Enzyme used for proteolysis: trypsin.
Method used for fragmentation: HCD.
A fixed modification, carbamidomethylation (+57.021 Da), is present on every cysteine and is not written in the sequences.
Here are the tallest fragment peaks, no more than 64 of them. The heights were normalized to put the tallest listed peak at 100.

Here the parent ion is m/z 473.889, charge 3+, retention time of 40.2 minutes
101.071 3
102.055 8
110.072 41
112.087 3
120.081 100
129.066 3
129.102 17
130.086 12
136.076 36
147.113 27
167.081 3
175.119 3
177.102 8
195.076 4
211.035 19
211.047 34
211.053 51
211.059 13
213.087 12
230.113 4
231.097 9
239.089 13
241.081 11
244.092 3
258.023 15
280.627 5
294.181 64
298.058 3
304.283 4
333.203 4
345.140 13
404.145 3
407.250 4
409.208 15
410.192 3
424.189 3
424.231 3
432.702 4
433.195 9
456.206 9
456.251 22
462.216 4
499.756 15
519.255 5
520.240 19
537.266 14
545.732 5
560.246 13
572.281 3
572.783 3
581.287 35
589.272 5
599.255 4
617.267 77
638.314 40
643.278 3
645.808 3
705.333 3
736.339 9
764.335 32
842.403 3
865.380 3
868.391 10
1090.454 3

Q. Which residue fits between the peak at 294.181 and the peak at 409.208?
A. The residue mass of aspartate (D) is 115.027, which matches the gap of 115.027.

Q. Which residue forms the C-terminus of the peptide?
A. The residue is lysine (K).

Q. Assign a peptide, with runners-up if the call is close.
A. EEYRGFTQDFK
Assignment confidence: 99%

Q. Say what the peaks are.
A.
101.071  Q immonium
102.055  a1
112.087  R-17 immonium
120.081  F immonium
129.102  y1-18
130.086  y1-17
136.076  Y immonium
147.113  y1
230.113  TQ internal
231.097  a2
241.081  b2-18
244.092  QD internal
280.627  b4-18^2
294.181  y2
345.140  TQD internal
404.145  b3-18
409.208  y3
433.195  b7-18^2
499.756  y8^2
519.255  y4-18
520.240  y4-17
537.266  y4
560.246  b4-18
572.281  y9-18^2
572.783  y9-18^2 M+1
581.287  y9^2
617.267  b5-18
638.314  y5
645.808  y10^2
764.335  b6-18
842.403  y7
865.380  b7-18

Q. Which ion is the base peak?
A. The peak at m/z 120.081 is the ion F immonium, which here means the immonium ion of phenylalanine.